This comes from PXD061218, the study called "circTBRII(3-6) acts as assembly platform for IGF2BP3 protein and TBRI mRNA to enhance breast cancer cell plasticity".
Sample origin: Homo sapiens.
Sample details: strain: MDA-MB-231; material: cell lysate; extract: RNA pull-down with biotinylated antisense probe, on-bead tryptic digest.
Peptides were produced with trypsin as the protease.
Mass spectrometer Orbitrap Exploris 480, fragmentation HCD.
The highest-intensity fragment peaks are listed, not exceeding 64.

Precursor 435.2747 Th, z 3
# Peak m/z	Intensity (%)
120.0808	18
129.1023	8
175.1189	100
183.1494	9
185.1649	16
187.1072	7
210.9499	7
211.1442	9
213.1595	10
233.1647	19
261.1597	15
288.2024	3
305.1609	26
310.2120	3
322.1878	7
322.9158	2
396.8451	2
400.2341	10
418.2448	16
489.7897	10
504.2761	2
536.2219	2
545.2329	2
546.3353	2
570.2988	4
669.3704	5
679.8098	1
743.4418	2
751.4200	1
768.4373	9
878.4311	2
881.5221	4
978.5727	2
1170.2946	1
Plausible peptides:
1. LVIPLVVHSAQK - 99%
Formula: C61H106N16O15
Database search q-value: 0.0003
Source protein: Telomere-associated protein RIF1 (RIF1, Q5UIP0)
Position in protein: 187-198
Protein's organism: Homo sapiens
Peaks accounted for:
| m/z | ion |
|---|---|
| 129.1023 | y1-H2O |
| 185.1649 | a2 |
| 213.1595 | b2 |
| 489.7897 | y9 2+ |
| 546.3353 | y10 2+ |
| 570.2988 | y5 |
| 669.3704 | y6 |
| 768.4373 | y7 |
| 881.5221 | y8 |
| 978.5727 | y9 |